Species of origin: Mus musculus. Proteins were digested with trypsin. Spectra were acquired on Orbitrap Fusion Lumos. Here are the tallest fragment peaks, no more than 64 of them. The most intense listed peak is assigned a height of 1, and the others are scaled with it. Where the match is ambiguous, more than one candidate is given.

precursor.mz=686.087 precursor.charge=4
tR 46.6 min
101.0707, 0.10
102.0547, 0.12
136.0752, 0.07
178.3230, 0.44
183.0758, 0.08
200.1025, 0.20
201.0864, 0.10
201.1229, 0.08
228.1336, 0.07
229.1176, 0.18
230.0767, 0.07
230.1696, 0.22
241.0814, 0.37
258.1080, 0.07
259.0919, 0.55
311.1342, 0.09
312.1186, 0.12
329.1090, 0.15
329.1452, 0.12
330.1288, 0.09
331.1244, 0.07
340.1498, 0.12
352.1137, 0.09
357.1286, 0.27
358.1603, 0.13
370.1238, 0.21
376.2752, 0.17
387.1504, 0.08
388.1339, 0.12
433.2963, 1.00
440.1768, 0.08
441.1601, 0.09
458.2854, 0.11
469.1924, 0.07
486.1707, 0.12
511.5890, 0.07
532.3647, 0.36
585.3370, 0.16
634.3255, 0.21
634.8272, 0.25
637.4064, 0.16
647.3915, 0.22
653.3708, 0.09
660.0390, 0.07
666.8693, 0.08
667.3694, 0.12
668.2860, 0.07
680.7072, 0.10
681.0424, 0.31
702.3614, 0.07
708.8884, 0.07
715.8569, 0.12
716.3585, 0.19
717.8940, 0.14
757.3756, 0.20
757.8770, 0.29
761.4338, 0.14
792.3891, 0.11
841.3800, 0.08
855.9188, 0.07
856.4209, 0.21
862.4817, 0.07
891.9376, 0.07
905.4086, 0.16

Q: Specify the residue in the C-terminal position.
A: Lysine, symbol K.

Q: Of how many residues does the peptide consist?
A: Residues: 19.

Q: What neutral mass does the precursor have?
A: 2740.319 Da, from (m/z − 1.00728) × 4.

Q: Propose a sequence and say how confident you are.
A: [TMT6plex]-VGK[TMT6plex]GDS[Phospho]GQYTC[Methylthio]QATNDVGK[TMT6plex]
How sure: confident

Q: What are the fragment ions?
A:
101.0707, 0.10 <Q immonium>
102.0547, 0.12 <?>
136.0752, 0.07 <Y immonium>
178.3230, 0.44 <?>
183.0758, 0.08 <?>
200.1025, 0.20 <?>
201.0864, 0.10 <?>
201.1229, 0.08 <?>
228.1336, 0.07 <?>
229.1176, 0.18 <?>
230.0767, 0.07 <?>
230.1696, 0.22 <whole tag>
241.0814, 0.37 <?>
258.1080, 0.07 <?>
259.0919, 0.55 <?>
311.1342, 0.09 <?>
312.1186, 0.12 <?>
329.1090, 0.15 <?>
329.1452, 0.12 <int(NDV)>
330.1288, 0.09 <?>
331.1244, 0.07 <int(TND)>
340.1498, 0.12 <?>
352.1137, 0.09 <?>
357.1286, 0.27 <?>
358.1603, 0.13 <?>
370.1238, 0.21 <?>
376.2752, 0.17 <y1>
387.1504, 0.08 <?>
388.1339, 0.12 <?>
433.2963, 1.00 <y2>
440.1768, 0.08 <?>
441.1601, 0.09 <?>
458.2854, 0.11 <b5++>
469.1924, 0.07 <?>
486.1707, 0.12 <?>
511.5890, 0.07 <?>
532.3647, 0.36 <y3>
585.3370, 0.16 <b8-H3PO4++>
634.3255, 0.21 <b8++>
634.8272, 0.25 <b8++ 13C>
637.4064, 0.16 <?>
647.3915, 0.22 <y4>
653.3708, 0.09 <?>
660.0390, 0.07 <?>
666.8693, 0.08 <b9-H3PO4++>
667.3694, 0.12 <b9-H3PO4++ 13C>
668.2860, 0.07 <?>
680.7072, 0.10 <?>
681.0424, 0.31 <?>
702.3614, 0.07 <?>
708.8884, 0.07 <?>
715.8569, 0.12 <b9++>
716.3585, 0.19 <b9++ 13C>
717.8940, 0.14 <?>
757.3756, 0.20 <b10-H2O++>
757.8770, 0.29 <b10-H2O++ 13C>
761.4338, 0.14 <y5>
792.3891, 0.11 <?>
841.3800, 0.08 <?>
855.9188, 0.07 <b12-H3PO4++>
856.4209, 0.21 <?>
862.4817, 0.07 <y6>
891.9376, 0.07 <?>
905.4086, 0.16 <?>